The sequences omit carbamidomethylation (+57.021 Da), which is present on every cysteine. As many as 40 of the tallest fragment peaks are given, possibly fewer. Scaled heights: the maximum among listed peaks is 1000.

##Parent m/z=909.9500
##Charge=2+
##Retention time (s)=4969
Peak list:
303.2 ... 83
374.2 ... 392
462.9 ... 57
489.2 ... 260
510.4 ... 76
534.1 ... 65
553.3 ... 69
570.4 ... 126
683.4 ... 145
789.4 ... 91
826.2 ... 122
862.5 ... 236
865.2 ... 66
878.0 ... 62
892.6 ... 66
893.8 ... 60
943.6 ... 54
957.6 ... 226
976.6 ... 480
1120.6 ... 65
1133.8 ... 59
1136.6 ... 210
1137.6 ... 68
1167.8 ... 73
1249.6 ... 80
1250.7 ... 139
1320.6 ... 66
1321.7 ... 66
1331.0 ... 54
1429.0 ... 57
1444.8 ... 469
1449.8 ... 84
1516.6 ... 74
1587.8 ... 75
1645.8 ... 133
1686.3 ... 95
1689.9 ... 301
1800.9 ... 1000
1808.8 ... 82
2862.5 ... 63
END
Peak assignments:
y3: 303.2
y4: 374.2
y5: 489.2
b5-17: 553.3
b5: 570.4
b6: 683.4
y14^2+: 789.4
y8: 862.5
b8: 957.6
y9: 976.6
y10: 1136.6
y10 isotope: 1137.6
b10: 1167.8
y11: 1249.6
y12: 1320.6
y12 isotope: 1321.7
b13: 1516.6
b14: 1587.8
Assignment: KLEQAICNPLYDAAGR (99%)
Monoisotopic mass: 1817.9094 Da
Precursor error: -13.2 ppm
Intensity explained: 47%
Bonds covered: 11 of 15
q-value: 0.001
Organism: Desulfonema magnum
Observed mass: 1817.885 Da
Order not shown by the fragments: K1-L2, E3-Q4, P9-L10, G15-R16

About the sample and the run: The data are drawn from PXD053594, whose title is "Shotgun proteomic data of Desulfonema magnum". Species sampled: Desulfonema magnum str. Montpellier. Recorded for this sample: material: cells; medium: succinate; extract: whole-cell lysate, in-solution tryptic digest (shotgun). Protease: trypsin. Spectrometer: Bruker Daltonics amaZon series. MS2 resolution: low (0.5 m/z tolerance).